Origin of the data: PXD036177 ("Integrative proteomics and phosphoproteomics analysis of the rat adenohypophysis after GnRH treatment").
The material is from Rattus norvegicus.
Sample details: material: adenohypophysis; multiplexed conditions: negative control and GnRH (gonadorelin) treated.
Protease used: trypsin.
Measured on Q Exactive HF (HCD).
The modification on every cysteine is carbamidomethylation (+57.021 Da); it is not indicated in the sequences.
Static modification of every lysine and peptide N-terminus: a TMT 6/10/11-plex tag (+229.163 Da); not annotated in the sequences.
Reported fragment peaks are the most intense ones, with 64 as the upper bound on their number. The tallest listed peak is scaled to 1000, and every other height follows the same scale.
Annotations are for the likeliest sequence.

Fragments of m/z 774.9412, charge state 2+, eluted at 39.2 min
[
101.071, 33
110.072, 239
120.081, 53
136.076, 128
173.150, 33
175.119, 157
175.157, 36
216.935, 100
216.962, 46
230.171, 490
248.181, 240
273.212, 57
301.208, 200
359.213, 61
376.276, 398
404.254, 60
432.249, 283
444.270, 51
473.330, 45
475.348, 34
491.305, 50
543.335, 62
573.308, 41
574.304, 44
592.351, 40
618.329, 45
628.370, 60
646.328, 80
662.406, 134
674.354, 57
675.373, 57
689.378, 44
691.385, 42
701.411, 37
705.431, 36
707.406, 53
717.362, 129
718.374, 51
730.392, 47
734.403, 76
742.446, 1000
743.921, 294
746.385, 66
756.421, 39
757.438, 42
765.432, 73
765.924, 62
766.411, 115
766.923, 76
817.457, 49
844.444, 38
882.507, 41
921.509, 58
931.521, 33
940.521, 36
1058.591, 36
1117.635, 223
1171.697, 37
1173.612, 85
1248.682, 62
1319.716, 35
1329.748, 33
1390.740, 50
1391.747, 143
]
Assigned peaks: intact tag 230.171, a1+ 273.212, b1+ 301.208, y1+ 376.276, a2+ 404.254, b2+ 432.249, y2+ 491.305, y3+ 592.351, b4+ 628.370, y4+ 705.431, y5-NH3+ 817.457, b6+ 844.444, y6+ 921.509, b8+ 1058.591, y8+ 1117.635, b9+ 1173.612, y9+ 1248.682
Sequence: AMPVSELTDK [99%]
Formula: C62[13C]8H119N13[15N]2O21S; Calculated mass: 1547.8635 Da; Explained intensity: 33%; Bond coverage: 7 of 9; From protein: ADP-ribosylation factor 5 (Arf5, P84083); Protein's organism: Rattus norvegicus; Neutral mass: 1547.868 Da; Order not shown by the fragments: P3-V4, S5-E6